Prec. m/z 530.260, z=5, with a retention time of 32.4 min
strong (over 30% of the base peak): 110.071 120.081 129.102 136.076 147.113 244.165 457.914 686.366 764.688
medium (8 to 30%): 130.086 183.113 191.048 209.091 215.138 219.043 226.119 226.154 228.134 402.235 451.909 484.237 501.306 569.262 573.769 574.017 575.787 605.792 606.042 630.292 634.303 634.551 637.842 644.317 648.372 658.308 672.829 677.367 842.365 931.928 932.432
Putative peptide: INKPRAEDSGEYHCVYHFVSAPK (0.99)
Mods: none
Elemental formula: C118H175N33O35S
Backbone bonds with an ion: 11 of 22
Residues whose order the peaks leave open: I1-N2, P4-E11, C14-Y16, S20-A21
Interpreted peaks: 110.071 (immonium H), 120.081 (immonium F), 129.102 (y1-H2O), 130.086 (y1-NH3), 136.076 (immonium Y), 147.113 (y1), 226.154 (y2-H2O), 228.134 (b2), 244.165 (y2), 402.235 (y4), 484.237 (y12(3+)), 501.306 (y5), 575.787 (y10(2+)), 644.317 (y11(2+)), 648.372 (y6), 764.688 (y20(3+)), 931.928 (b16(2+)), 932.432 (b16(2+)+i)

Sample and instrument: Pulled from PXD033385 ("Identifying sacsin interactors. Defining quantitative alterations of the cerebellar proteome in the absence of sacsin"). Species listed for the study: Homo sapiens and Mus musculus. Recorded for this sample: strain: C57BL/6; material: cerebellum; genotype: wild type; extract: whole tissue lysate (8 M urea); method: Orbitrap Exploris 480. The digesting enzyme was trypsin. Fragmentation: HCD.